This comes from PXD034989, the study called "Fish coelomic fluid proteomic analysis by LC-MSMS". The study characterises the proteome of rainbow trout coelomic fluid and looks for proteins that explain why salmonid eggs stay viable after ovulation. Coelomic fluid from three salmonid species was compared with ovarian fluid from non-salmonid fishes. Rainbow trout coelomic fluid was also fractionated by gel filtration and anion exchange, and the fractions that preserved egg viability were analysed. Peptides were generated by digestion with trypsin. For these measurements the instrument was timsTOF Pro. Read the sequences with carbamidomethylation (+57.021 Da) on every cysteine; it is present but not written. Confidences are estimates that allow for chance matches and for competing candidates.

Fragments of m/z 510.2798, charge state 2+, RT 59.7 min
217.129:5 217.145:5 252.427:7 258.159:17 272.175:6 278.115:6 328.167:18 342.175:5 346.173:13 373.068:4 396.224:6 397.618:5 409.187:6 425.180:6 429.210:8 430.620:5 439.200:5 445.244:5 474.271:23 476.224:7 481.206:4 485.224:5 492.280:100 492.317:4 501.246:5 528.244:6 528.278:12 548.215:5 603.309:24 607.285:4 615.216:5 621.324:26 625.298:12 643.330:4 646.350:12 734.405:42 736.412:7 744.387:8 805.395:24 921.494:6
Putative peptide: VWIEPFTK
Confidence: 0.90
Other possibilities: n/a
Modified residues: none | Calculated monoisotopic mass: 1018.5488 Da | Precursor mass error: -3.6 ppm | Explained intensity: 57% | Order not shown by the fragments: V1-W2, P5-K8
Assigned peaks: 258.159: a2, 328.167: internal PFT-H2O, 346.173: internal PFT, 474.271: y4-H2O, 492.280: y4, 528.278: b4, 603.309: y5-H2O, 621.324: y5, 734.405: y6